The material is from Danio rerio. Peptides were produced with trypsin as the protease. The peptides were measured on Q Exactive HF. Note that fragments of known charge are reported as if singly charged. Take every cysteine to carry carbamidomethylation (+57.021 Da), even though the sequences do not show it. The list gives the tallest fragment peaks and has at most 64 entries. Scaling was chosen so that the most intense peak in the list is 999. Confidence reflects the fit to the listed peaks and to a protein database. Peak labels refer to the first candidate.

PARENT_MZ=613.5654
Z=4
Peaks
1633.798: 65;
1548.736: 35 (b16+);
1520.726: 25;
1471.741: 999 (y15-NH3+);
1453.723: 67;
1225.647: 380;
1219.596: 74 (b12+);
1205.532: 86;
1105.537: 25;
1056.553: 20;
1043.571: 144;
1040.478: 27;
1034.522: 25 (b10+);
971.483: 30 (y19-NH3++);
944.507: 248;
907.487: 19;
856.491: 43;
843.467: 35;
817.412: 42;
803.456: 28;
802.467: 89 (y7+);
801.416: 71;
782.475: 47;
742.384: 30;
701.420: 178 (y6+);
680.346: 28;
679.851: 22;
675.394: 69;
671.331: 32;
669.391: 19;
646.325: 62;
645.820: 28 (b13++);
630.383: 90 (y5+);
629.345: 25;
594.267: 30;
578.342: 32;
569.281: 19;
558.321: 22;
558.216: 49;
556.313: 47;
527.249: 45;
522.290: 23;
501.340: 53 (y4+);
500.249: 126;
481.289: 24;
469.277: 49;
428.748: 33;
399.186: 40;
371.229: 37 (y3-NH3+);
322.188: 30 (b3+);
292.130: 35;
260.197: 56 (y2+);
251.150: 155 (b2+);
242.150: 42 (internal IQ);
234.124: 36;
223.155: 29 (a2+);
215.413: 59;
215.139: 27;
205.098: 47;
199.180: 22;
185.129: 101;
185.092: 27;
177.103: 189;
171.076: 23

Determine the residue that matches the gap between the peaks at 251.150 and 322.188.
The separation is 71.038, consistent with alanine (A) at residue mass 71.037.

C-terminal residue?
Lysine, K.

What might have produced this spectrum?
* LHAGNYGIHAANASGNTTAEIQLK, probability 99%